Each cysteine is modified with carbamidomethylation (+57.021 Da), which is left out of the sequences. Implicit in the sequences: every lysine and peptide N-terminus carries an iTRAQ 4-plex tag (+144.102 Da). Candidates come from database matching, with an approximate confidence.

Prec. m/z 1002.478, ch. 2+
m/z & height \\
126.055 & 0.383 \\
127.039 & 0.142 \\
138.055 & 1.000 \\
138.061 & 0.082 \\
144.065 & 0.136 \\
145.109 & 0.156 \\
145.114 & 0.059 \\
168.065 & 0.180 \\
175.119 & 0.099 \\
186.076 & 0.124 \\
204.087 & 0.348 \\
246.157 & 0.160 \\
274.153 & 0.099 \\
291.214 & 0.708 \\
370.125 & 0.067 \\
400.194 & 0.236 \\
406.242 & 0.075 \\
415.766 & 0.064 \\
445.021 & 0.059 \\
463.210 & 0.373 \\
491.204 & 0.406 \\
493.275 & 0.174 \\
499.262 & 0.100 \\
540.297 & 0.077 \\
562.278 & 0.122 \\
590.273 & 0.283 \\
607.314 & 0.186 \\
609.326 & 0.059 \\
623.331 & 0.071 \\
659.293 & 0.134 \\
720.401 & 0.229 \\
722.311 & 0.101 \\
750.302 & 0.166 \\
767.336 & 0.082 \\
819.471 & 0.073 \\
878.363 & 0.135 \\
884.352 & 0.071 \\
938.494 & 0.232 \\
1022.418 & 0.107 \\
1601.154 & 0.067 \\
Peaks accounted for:
- 145.109: tag ion
- 246.157: a1
- 274.153: b1
- 291.214: y1
- 406.242: y2
- 463.210: a3
- 491.204: b3
- 493.275: y3
- 562.278: a4
- 590.273: b4
- 607.314: y4
- 720.401: y5
- 722.311: a5
- 750.302: b5
- 819.471: y6
- 878.363: b6
- 1022.418: b8
Proposed sequence: EGCVCQSGYVLNSDK (99%)
Modifications: only the fixed ones | Theoretical neutral mass: 2002.9332 Da | Intensity explained: 48% | Backbone bonds with an ion: 12 of 14 | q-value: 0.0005 | Observed mass: 2002.941 Da

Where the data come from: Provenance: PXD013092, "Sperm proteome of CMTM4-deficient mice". Sample origin: Mus musculus. The sample: material: sperm; itraq mix: Cmtm4 knockout and wild type. The protease used was trypsin. Which instrument? Q Exactive.